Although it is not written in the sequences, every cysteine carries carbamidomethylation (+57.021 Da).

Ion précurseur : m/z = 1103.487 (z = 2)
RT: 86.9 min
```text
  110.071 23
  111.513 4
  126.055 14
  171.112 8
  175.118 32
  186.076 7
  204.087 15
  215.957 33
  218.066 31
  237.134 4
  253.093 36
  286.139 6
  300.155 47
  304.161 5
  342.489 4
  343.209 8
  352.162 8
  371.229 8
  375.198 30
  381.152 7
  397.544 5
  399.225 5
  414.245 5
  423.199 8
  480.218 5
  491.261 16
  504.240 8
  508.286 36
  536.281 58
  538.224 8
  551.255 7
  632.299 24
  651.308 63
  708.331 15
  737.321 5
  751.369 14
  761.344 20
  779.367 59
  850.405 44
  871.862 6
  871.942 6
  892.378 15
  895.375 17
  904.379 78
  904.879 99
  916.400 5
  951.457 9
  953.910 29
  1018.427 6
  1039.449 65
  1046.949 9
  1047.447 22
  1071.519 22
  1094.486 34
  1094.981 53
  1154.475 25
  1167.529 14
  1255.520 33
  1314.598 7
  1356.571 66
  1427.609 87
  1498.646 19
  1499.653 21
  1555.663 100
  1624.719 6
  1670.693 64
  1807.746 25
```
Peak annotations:
175.118: y1 +R
304.161: y2 +E
375.198: y3 +A
504.240: y4 +E
632.299: y5 +Q
761.344: y6 +E
892.378: y7 +M
1039.449: y8 +F
1154.475: y9 +D
1255.520: y10 +T
1356.571: y11 +T
1427.609: y12 +A
1498.646: y13 +A
1555.663: y14 +G
1670.693: y15 +D
1807.746: y16 +H
904.379: y16(2+)
953.910: y17(2+) +V
1018.427: y18(2+) +E
1046.949: y19(2+) +G
171.112: b2 +IG
300.155: b3 +E
399.225: b4 +V
536.281: b5 +H
651.308: b6 +D
708.331: b7 +G
779.367: b8 +A
850.405: b9 +A
951.457: b10 +T
1167.529: b12 +TD
1314.598: b13 +F
916.400: b17(2+)
895.375: y16-H2O(2+)
371.229: a4
508.286: a5
751.369: a8
1094.486: precursor-H2O(2+)
1094.981: precursor-NH3(2+)
237.134: int. VH
253.093: int. HD
286.139: int. GEV
352.162: int. VHD
381.152: int. HDGA
423.199: int. GEVH
110.071: H immonium
904.879: y16(2+) 13C
1499.653: y13 13C
Proposed sequence: IGEVHDGAATTDFMEQEAER
Confidence: 99%
Theoretical neutral mass: 2204.9644 Da
Cleavages seen: 19 of 19
Observed mass: 2204.959 Da

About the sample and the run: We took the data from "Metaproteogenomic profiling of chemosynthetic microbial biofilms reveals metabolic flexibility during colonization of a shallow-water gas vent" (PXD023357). Sample details: organism: microbial mat metagenome (Epsilon- and Gammaproteobacteria); material: filamentous microbial biofilm; setting: shallow-water marine gas vent, about 3 m depth; extract: total protein, Laemmli buffer and urea, in-gel trypsin digest; method: label-free nanoLC-MS/MS, C18, Q Exactive HF, data-dependent acquisition. The enzyme used for digestion was trypsin.